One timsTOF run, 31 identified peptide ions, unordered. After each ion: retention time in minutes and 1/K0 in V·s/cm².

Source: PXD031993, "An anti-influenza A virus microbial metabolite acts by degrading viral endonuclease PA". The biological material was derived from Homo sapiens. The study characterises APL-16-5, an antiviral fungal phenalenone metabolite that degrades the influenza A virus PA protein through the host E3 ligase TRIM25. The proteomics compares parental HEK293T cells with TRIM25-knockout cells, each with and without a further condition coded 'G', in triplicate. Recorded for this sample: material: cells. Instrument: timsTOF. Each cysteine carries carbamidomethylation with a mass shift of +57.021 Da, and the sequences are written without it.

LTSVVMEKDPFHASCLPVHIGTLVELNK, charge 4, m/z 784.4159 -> 1/K0 1.018, RT 71.0 min
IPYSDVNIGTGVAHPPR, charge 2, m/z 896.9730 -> 1/K0 1.168, RT 41.0 min
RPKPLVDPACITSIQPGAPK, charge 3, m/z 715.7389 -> 1/K0 0.910, RT 43.5 min
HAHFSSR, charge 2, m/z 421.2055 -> 1/K0 0.790, RT 3.4 min
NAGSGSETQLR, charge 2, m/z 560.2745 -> 1/K0 0.880, RT 8.3 min
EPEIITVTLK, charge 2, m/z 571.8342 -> 1/K0 0.905, RT 54.8 min
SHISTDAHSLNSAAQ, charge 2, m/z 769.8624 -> 1/K0 1.022, RT 12.4 min
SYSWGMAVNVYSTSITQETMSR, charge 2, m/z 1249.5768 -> 1/K0 1.324, RT 75.8 min
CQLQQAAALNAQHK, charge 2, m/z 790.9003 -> 1/K0 1.116, RT 17.5 min
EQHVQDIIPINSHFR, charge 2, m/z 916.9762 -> 1/K0 1.144, RT 43.7 min
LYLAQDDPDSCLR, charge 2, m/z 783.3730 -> 1/K0 1.051, RT 41.7 min
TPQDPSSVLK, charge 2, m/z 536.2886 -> 1/K0 0.852, RT 23.5 min
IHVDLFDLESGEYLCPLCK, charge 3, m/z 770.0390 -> 1/K0 0.915, RT 80.4 min
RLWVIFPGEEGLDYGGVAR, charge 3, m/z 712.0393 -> 1/K0 0.968, RT 76.8 min
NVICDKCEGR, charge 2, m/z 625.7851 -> 1/K0 0.933, RT 8.0 min
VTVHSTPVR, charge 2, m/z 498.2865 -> 1/K0 0.853, RT 8.4 min
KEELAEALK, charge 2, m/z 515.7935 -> 1/K0 0.865, RT 18.1 min
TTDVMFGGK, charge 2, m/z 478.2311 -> 1/K0 0.812, RT 27.0 min
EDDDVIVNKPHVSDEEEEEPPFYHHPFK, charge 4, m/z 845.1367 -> 1/K0 1.067, RT 40.4 min
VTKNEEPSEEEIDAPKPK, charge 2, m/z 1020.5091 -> 1/K0 1.152, RT 14.5 min
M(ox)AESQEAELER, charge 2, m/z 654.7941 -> 1/K0 0.933, RT 12.6 min
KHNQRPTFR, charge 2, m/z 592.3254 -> 1/K0 0.919, RT 6.6 min
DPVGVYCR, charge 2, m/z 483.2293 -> 1/K0 0.826, RT 20.1 min
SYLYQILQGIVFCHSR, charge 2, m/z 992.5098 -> 1/K0 1.231, RT 86.8 min
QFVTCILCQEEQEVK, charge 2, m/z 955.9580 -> 1/K0 1.154, RT 61.4 min
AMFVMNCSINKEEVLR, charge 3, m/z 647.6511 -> 1/K0 0.889, RT 51.7 min
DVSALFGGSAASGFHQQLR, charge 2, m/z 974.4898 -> 1/K0 1.268, RT 58.7 min
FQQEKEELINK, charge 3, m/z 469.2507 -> 1/K0 0.770, RT 16.4 min
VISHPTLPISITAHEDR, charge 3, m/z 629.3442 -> 1/K0 0.952, RT 43.1 min
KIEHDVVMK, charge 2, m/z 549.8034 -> 1/K0 0.892, RT 8.5 min
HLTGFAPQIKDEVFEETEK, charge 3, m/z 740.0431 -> 1/K0 0.913, RT 49.2 min